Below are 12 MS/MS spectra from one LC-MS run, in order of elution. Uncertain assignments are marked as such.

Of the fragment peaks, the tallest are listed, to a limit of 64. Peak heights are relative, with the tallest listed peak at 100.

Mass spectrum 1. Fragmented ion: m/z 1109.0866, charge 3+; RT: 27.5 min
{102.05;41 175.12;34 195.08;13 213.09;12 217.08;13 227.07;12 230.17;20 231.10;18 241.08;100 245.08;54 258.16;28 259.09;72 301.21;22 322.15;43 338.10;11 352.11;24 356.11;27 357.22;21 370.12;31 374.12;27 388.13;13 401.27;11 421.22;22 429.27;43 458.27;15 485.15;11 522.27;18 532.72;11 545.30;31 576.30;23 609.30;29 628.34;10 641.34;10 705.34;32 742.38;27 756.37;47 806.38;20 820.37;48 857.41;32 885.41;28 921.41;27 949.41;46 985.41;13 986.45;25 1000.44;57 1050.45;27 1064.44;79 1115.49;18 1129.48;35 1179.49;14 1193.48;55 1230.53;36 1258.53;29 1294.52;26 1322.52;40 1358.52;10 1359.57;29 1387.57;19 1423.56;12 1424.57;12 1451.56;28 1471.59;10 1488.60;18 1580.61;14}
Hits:
* [TMT6plex]-AQM[Oxidation]EDEDEEEEEEEDEEDNM[Dioxidation]STVMR | about even
* [TMT6plex]-AQM[Oxidation]EDEDEEEEEEEDEEDNMSTVM[Dioxidation]R | less likely
Measured neutral mass: 3324.238 Da
Matched peaks for the first candidate: 175.12 y1, 985.41 y8, 1358.52 y11, 301.21 b1, 429.27 b2, 576.30 b3, 705.34 b4, 820.37 b5, 949.41 b6, 1064.44 b7, 1193.48 b8, 1322.52 b9, 1451.56 b10, 1580.61 b11, 641.34 b4-CH4SO, 756.37 b5-CH4SO, 885.41 b6-CH4SO, 1000.44 b7-CH4SO, 1129.48 b8-CH4SO, 1258.53 b9-CH4SO, 1387.57 b10-CH4SO, 401.27 a2, 1294.52 a9, 1423.56 a10, 356.11 int EDE-H2O, 370.12 int EEE-H2O, 374.12 int EDE, 388.13 int EEE, 102.05 E immonium, 230.17 cleaved tag, 1424.57 a10 M+1

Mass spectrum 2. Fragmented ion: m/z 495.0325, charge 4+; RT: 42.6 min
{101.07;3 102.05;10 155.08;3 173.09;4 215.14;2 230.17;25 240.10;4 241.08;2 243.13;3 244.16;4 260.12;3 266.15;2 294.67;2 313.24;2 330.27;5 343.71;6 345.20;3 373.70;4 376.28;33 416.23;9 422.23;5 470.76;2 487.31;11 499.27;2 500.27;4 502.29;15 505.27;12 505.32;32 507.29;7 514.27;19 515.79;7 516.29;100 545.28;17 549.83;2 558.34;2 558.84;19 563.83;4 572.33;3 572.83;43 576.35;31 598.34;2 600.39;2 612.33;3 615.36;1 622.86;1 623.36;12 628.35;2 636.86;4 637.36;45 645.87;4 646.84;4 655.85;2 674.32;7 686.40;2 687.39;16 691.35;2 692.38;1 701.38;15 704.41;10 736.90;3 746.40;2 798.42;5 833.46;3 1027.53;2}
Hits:
* [TMT6plex]-DAQ[Deamidated]EK[TMT6plex]LEQAEK[TMT6plex] | almost certain
Mods: a TMT 6/10/11-plex tag on the N-terminus, deamidation on Q3, a TMT 6/10/11-plex tag on K5 and a TMT 6/10/11-plex tag on K11
Measured neutral mass: 1976.101 Da
Residues the ladder does not order: none
Matched peaks: 376.28 y1, 505.32 y2, 576.35 y3, 704.41 y4, 833.46 y5, 345.20 b1, 416.23 b2, 545.28 b3, 674.32 b4, 516.29 b5++, 572.83 b6++, 637.36 b7++, 701.38 b8++, 736.90 b9++, 487.31 y2-H2O, 244.16 y2-H2O++, 558.34 y3-H2O, 686.40 y4-H2O, 687.39 y4-NH3, 343.71 y4-H2O++, 507.29 b5-H2O++, 563.83 b6-H2O++, 628.35 b7-H2O++, 692.38 b8-H2O++, 215.14 int LE-CO, 243.13 int LE, 600.39 int EK[TMT6plex]L, 101.07 Q immonium, 102.05 E immonium, 230.17 cleaved tag

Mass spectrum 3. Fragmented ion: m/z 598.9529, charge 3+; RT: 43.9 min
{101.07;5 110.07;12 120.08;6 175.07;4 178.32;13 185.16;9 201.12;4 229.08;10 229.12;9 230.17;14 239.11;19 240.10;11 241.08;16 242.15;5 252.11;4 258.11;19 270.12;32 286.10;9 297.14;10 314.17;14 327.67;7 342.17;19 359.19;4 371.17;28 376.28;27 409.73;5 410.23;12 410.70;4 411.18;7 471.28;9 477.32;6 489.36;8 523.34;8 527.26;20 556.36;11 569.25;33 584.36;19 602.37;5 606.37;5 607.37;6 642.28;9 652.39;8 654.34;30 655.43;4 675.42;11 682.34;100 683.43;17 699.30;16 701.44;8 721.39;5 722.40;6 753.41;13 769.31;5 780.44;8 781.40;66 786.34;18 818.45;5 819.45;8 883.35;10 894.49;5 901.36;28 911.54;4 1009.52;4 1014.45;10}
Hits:
* [TMT6plex]-T[Phospho]TGIVLDSGDGVTHN | more likely than not
* [TMT6plex]-TT[Phospho]GIVLDSGDGVTHN | less likely
Measured neutral mass: 1793.837 Da
Matched peaks for the first candidate: 270.12 y2, 371.17 y3, 527.26 y5, 642.28 y6, 699.30 y7, 786.34 y8, 901.36 y9, 1014.45 y10, 411.18 b1, 569.25 b3, 682.34 b4, 781.40 b5, 894.49 b6, 1009.52 b7, 252.11 y2-H2O, 769.31 y8-NH3, 883.35 y9-H2O, 471.28 b3-H3PO4, 584.36 b4-H3PO4, 683.43 b5-H3PO4, 911.54 b7-H3PO4, 654.34 a4, 753.41 a5, 201.12 int VT, 229.12 int LD, 239.11 int TH, 110.07 H immonium, 230.17 cleaved tag

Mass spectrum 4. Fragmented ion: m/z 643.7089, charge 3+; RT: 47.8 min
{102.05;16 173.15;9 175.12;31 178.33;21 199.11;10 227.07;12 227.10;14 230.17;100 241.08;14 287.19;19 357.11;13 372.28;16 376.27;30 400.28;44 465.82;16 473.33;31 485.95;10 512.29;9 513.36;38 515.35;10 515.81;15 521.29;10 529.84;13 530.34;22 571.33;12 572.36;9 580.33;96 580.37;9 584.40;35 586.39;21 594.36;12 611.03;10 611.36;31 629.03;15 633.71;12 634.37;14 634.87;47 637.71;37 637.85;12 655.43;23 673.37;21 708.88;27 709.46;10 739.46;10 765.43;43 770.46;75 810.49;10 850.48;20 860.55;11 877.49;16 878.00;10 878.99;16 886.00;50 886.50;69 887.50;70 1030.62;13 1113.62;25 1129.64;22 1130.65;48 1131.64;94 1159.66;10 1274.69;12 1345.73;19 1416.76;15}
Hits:
* [TMT6plex]-GILAADES[Dehydrated]TGSIAK[TMT6plex]R | about even
* [TMT6plex]-GILAADEST[Dehydrated]GSIAK[TMT6plex]R | less likely
Measured neutral mass: 1928.105 Da
Matched peaks for the first candidate: 175.12 y1, 860.55 y6, 1030.62 y8, 515.81 y8++, 1159.66 y9, 580.33 y9++, 1274.69 y10, 637.85 y10++, 1345.73 y11, 673.37 y11++, 1416.76 y12, 708.88 y12++, 765.43 y13++, 287.19 b1, 400.28 b2, 513.36 b3, 584.40 b4, 655.43 b5, 770.46 b6, 878.00 b14++, 515.35 y2-NH3, 586.39 y3-NH3, 571.33 y9-H2O++, 372.28 a2, 637.71 p-H2O+++, 102.05 E immonium, 230.17 cleaved tag

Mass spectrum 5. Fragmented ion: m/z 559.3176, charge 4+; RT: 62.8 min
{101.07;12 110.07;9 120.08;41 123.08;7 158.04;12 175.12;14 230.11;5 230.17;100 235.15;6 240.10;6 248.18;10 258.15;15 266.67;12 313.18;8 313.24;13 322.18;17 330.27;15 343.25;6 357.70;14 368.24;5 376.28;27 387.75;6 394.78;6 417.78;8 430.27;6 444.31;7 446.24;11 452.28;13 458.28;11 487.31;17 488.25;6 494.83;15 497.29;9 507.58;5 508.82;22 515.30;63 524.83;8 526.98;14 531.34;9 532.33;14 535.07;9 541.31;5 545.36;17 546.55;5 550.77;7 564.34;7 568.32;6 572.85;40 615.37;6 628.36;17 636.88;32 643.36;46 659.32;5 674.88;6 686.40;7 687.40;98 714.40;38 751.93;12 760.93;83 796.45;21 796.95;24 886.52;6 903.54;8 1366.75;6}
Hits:
* [TMT6plex]-GK[Succinyl]QAFTQQIEELK[TMT6plex]R | highly likely
Mods: a TMT 6/10/11-plex tag on the N-terminus, succinylation on K2 and a TMT 6/10/11-plex tag on K13
Measured neutral mass: 2233.241 Da
Residues the ladder does not order: G1-K2, E11-K13
Matched peaks: 175.12 y1, 387.75 y4++, 903.54 y5, 452.28 y5++, 508.82 y6++, 572.85 y7++, 636.88 y8++, 687.40 y9++, 760.93 y10++, 796.45 y11++, 515.30 b2, 258.15 b2++, 643.36 b3, 322.18 b3++, 714.40 b4, 357.70 b4++, 886.52 y5-NH3, 564.34 y7-NH3++, 628.36 y8-NH3++, 751.93 y10-H2O++, 497.29 b2-H2O, 313.18 b3-H2O++, 487.31 a2, 615.37 a3, 686.40 a4, 230.11 int TQ, 101.07 Q immonium, 120.08 F immonium, 230.17 cleaved tag, 796.95 y11++ M+1

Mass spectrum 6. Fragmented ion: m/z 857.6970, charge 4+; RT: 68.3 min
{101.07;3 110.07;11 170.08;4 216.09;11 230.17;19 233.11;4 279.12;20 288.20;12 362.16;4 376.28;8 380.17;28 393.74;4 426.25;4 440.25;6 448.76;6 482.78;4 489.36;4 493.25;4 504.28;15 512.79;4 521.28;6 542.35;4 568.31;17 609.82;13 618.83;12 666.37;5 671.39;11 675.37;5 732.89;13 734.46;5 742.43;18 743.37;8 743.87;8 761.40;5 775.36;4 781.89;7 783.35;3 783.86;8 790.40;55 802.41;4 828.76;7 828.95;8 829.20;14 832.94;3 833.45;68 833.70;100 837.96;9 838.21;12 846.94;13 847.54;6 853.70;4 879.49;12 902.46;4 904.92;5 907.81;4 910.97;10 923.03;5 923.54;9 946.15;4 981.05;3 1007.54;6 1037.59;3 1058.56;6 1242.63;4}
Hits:
* [TMT6plex]-VVSRN[Deamidated]GESS[Phospho]ELDLQGIRIDSDISGTLK[TMT6plex] | highly likely
Mods: a TMT 6/10/11-plex tag on the N-terminus, deamidation on N5, phosphorylation on S9 and a TMT 6/10/11-plex tag on K27
Measured neutral mass: 3426.759 Da
Residues the ladder does not order: V1-N5, G6-D12, L13-D21, S23-T25
Matched peaks: 376.28 y1, 489.36 y2, 734.46 y5, 847.54 y6, 923.03 y15++, 393.74 b5++, 521.28 b8-H2O++, 743.37 b12-H3PO4++, 783.35 b12-H2O++, 101.07 Q immonium, 230.17 cleaved tag, 743.87 b12-H3PO4++ M+1, 923.54 y15++ M+1

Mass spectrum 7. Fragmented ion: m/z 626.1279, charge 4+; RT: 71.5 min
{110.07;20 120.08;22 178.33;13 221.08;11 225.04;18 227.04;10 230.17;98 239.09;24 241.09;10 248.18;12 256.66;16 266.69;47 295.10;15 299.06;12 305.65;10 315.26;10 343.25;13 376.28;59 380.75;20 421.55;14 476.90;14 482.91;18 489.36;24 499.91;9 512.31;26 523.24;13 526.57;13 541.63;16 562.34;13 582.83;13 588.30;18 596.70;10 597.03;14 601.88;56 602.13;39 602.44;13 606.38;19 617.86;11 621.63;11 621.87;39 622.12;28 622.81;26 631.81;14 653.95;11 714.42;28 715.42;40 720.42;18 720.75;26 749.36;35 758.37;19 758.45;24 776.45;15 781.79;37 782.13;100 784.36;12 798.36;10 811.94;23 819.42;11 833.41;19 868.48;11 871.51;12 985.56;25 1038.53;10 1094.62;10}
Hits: unknown
Measured neutral mass: 2500.482 Da

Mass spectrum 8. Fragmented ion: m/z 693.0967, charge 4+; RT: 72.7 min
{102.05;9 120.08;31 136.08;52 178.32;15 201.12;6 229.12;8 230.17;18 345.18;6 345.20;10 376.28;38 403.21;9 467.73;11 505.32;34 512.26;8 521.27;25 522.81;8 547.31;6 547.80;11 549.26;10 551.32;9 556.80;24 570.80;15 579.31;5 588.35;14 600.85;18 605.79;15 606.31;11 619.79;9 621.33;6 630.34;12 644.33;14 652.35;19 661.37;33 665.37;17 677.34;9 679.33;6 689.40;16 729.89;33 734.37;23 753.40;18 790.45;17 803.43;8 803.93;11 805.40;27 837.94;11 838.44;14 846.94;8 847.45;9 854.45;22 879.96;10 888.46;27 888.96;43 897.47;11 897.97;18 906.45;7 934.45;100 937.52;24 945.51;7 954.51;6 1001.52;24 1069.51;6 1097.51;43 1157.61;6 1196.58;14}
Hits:
* [TMT6plex]-W[Trp->Kynurenin]GEAGAEYVVESTGVFTTM[Oxidation]EK[TMT6plex] | highly likely
Mods: a TMT 6/10/11-plex tag on the N-terminus, oxidation to kynurenine on W1, oxidation on M19 and a TMT 6/10/11-plex tag on K21
Measured neutral mass: 2768.358 Da
Residues the ladder does not order: W1-E3, V10-T13, G14-V15
Matched peaks: 376.28 y1, 505.32 y2, 652.35 y3, 753.40 y4, 854.45 y5, 1001.52 y6, 1157.61 y8, 579.31 y8++, 606.31 b3, 677.34 b4, 734.37 b5, 805.40 b6, 934.45 b7, 1097.51 b8, 1196.58 b9, 588.35 y3-CH4SO, 689.40 y4-CH4SO, 790.45 y5-CH4SO, 937.52 y6-CH4SO, 906.45 a7, 1069.51 a8, 201.12 int VE-CO, 229.12 int VE, 345.18 int STGV, 102.05 E immonium, 120.08 F immonium, 136.08 Y immonium, 230.17 cleaved tag

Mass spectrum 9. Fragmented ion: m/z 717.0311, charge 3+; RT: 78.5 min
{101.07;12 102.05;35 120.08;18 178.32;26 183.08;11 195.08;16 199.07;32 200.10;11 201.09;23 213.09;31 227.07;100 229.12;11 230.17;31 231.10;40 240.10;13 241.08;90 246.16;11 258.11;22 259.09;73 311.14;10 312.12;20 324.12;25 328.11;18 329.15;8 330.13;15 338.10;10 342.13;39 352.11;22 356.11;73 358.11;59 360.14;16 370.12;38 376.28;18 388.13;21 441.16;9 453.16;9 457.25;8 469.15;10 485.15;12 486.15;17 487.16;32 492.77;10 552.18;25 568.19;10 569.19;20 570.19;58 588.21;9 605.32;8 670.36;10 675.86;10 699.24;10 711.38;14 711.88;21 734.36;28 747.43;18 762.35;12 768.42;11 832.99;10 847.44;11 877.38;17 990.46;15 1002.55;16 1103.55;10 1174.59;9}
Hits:
* [TMT6plex]-DLM[Oxidation]ELQALIDSH[Oxidation]FEAR | less likely
Measured neutral mass: 2148.071 Da
Matched peaks: 246.16 y2, 762.35 y6, 877.38 y7, 990.46 y8, 1103.55 y9, 1174.59 y10, 605.32 b3, 734.36 b4, 847.44 b5, 670.36 b4-CH4SO, 101.07 Q immonium, 102.05 E immonium, 120.08 F immonium, 230.17 cleaved tag

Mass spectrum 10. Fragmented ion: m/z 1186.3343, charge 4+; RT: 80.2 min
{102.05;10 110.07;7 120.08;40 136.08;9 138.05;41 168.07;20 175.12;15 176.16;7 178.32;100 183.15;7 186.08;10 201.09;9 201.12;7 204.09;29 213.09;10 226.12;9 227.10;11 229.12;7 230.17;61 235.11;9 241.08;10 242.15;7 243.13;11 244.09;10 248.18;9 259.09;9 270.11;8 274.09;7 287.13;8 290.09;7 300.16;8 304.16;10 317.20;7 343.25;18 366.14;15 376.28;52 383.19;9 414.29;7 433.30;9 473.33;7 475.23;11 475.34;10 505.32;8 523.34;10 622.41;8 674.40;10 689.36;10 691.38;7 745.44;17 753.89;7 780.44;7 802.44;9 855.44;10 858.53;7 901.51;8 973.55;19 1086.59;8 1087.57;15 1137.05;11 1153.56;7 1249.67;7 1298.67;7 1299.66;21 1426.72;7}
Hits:
* [TMT6plex]-LC[Methylthio]YVALDFEQEMATAASSSSLEK[TMT6plex]GYELPDGQ[Deamidated]VITIGNER via the M+2 peak | about even
* [TMT6plex]-LC[Methylthio]YVALDFEQEMATAASSSSLEK[TMT6plex]GYELPDGQVITIGNER via the M+3 peak | less likely
Measured neutral mass: 4741.308 Da (M+2 peak)
Matched peaks for the first candidate: 175.12 y1, 304.16 y2, 475.23 y4, 689.36 y6, 802.44 y7, 901.51 y8, 1087.57 y10, 1299.66 y12, 343.25 b1, 287.13 y2-NH3, 102.05 E immonium, 120.08 F immonium, 136.08 Y immonium, 230.17 cleaved tag

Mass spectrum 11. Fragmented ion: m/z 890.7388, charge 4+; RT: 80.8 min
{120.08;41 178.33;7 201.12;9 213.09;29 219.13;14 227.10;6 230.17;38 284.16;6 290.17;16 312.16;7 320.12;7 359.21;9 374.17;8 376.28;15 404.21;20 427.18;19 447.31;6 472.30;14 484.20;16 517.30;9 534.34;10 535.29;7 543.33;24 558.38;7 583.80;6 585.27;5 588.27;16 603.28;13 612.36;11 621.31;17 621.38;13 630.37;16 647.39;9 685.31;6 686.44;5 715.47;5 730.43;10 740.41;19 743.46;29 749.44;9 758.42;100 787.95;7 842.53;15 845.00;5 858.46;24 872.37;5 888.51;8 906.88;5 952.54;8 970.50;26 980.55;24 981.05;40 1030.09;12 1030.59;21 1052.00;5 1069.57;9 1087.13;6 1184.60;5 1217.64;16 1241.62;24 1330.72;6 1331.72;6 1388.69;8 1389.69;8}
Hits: none found
Measured neutral mass: 3558.926 Da

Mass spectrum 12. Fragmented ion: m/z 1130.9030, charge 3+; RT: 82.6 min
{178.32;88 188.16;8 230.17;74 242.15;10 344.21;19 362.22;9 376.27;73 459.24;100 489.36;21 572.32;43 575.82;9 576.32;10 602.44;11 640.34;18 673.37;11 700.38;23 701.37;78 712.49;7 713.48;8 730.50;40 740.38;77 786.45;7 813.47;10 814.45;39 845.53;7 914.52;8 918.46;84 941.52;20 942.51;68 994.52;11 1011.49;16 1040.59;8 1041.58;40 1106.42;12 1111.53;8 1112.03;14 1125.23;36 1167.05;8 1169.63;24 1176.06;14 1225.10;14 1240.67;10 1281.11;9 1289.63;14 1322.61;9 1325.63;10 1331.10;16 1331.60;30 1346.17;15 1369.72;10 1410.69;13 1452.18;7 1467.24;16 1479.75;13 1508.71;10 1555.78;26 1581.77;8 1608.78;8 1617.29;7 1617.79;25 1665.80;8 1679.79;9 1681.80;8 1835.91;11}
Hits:
* [TMT6plex]-NDLQLQ[Deamidated]VQAEADGLADAEERC[Methylthio]DQLIK[TMT6plex] | about even
* [TMT6plex]-NDLQ[Deamidated]LQVQAEADGLADAEERC[Methylthio]DQLIK[TMT6plex] | about even
Measured neutral mass: 3389.687 Da
Matched peaks for the first candidate: 376.27 y1, 489.36 y2, 602.44 y3, 730.50 y4, 845.53 y5, 994.52 y6, 575.82 y7++, 640.34 y8++, 1479.75 y10, 740.38 y10++, 1665.80 y12, 1835.91 y14, 918.46 y14++, 1011.49 y16++, 1111.53 y18++, 1225.10 y20++, 1289.63 y21++, 1346.17 y22++, 344.21 b1, 459.24 b2, 572.32 b3, 700.38 b4, 813.47 b5, 942.51 b6, 1041.58 b7, 1169.63 b8, 1240.67 b9, 1369.72 b10, 1555.78 b12, 1331.10 b22++, 712.49 y4-H2O, 713.48 y4-NH3, 1167.05 y19-NH3++, 1281.11 y21-NH3++, 914.52 a6, 1125.23 p-NH3+++, 242.15 int LQ, 230.17 cleaved tag, 576.32 y7++ M+1, 1112.03 y18++ M+1, 1331.60 b22++ M+1

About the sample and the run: The material is from Mus musculus. The sample: strain: C57BL/6J; material: quadriceps muscle; extract: TiO2 phosphopeptide enrichment (acetyl-lysine flow-through); sex: female; mixed groups: young, aged, aged + Corylin, pooled reference. The proteins had been digested by trypsin. Run on Orbitrap Fusion Lumos.